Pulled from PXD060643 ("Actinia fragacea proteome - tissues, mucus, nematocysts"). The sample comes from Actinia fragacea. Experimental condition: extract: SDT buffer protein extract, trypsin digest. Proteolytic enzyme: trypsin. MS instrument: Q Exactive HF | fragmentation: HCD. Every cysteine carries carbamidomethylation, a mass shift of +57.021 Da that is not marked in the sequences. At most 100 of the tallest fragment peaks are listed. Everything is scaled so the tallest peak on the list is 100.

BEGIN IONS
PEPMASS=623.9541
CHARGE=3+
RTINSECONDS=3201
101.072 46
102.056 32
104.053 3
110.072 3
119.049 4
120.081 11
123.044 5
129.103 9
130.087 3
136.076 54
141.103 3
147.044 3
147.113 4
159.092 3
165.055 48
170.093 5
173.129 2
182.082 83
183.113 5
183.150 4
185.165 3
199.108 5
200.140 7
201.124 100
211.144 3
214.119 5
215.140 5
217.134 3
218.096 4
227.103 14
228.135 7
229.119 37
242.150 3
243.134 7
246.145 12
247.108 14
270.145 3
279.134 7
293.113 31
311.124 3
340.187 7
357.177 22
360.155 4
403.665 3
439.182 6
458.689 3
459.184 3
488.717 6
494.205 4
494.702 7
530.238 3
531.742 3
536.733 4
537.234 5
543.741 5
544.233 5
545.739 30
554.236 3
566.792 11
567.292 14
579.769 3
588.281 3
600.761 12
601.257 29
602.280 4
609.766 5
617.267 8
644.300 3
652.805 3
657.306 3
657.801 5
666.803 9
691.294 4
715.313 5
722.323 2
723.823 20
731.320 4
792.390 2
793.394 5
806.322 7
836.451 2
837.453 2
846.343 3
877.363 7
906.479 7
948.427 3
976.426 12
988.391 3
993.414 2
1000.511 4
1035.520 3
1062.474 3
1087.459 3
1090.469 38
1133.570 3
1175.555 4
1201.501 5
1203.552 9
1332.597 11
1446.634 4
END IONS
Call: DIQPFDGHHDAVNIEY
Est. probability: 0.85
Lower-ranked matches: none close
Mods: none
Chemical formula: C83H116N22O28
Theoretical neutral mass: 1868.8329 Da
Matched intensity: 52%
Backbone bonds with an ion: 7 of 15
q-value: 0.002
Residues whose order the peaks leave open: D1-I2, P4-A11
Labelled peaks: 101.072 Q immonium, 102.056 E immonium, 110.072 H immonium, 120.081 F immonium, 136.076 Y immonium, 182.082 y_1, 200.140 int. NI-28, 201.124 a_2, 214.119 int. VN, 215.140 int. IE-28, 228.135 int. NI, 229.119 b_2, 242.150 int. IQ, 243.134 int. IE, 293.113 y_2-18, 311.124 y_2, 357.177 b_3, 360.155 int. PFD, 554.236 int. PFDGH, 617.267 b_11^2, 657.801 b_12-18^2, 666.803 b_12^2, 691.294 int. PFDGHH, 715.313 b_13-17^2, 723.823 b_13^2, 1332.597 b_12, 1446.634 b_13